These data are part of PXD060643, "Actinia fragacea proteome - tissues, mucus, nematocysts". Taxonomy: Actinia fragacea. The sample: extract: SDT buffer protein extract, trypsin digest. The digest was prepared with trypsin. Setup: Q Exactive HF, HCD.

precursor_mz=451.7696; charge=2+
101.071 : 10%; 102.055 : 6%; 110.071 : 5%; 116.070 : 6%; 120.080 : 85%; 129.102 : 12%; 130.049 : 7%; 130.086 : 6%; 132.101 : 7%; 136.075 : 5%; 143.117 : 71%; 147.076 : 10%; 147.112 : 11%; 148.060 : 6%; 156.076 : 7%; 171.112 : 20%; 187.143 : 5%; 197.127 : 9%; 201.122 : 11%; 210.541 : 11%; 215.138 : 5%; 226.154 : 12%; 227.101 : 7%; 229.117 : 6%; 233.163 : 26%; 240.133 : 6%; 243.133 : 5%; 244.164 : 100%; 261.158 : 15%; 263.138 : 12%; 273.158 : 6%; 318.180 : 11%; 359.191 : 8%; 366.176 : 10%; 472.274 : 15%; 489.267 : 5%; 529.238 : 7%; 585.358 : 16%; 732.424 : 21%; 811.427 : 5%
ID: KETLIGNK (good, 90%)
PTMs: none
Calculated mass: 901.5233 Da
Error: +1.5 ppm
Backbone bonds with an ion: 4 of 7
Order not shown by the fragments: K1-T3, G6-N7
Annotation: 585.358 -> b(5)+, 472.274 -> b(4)+, 129.102 -> y(1)-H2O+, 147.112 -> y(1)+, 359.191 -> b(3)+, 130.086 -> y(1)-NH3+, 102.055 -> E immonium, 240.133 -> b(2)-H2O+